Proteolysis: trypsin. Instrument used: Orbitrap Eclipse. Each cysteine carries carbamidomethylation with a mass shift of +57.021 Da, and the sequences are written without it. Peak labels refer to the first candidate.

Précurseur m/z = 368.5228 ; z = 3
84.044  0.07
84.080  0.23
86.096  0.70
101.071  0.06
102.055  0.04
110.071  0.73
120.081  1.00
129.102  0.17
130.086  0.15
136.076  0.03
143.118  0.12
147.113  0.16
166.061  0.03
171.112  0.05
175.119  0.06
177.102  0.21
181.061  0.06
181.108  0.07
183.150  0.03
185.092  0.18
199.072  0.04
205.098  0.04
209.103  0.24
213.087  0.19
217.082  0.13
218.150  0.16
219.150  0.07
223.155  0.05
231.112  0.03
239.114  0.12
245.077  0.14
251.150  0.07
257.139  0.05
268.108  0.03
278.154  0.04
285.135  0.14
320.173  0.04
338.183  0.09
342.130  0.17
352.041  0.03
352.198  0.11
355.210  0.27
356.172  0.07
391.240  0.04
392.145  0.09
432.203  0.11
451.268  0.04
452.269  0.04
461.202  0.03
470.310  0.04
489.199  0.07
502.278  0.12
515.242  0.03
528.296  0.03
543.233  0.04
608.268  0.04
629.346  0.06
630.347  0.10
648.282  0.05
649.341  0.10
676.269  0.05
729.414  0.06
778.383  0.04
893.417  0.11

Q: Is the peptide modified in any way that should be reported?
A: No modification to report.

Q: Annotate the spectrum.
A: [(147.113, "y(1) +K"), (218.150, "y(2) +A"), (355.210, "y(3) +H"), (502.278, "y(4) +F"), (649.341, "y(5) +F"), (778.383, "y(6) +E"), (893.417, "y(7) +D"), (129.102, "y(1)-H2O"), (130.086, "y(1)-NH3"), (338.183, "y(3)-NH3"), (183.150, "a(2)"), (181.108, "internal-HA-CO"), (185.092, "internal-PD-CO"), (209.103, "internal-HA"), (213.087, "internal-PD"), (217.082, "internal-DE-CO"), (245.077, "internal-DE"), (257.139, "internal-FH-CO"), (285.135, "internal-FH"), (342.130, "internal-PDE"), (356.172, "internal-FHA"), (392.145, "internal-DEF"), (432.203, "internal-FFH"), (489.199, "internal-PDEF"), (84.044, "E-H2O immonium"), (84.080, "K-NH3 immonium"), (86.096, "L/I immonium"), (102.055, "E immonium"), (110.071, "H immonium"), (120.081, "F immonium")]

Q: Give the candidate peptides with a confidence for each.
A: LPDEFFHAK
Conf.: almost certain
Next best: n/a

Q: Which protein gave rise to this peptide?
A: Aquarius, putative (TGME49_314410, S8G2P7), residues 396 to 404.

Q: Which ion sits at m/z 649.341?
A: The peak at m/z 649.341 is assigned to y(5), which represents the last 5 residues (FFHAK), charge 1+.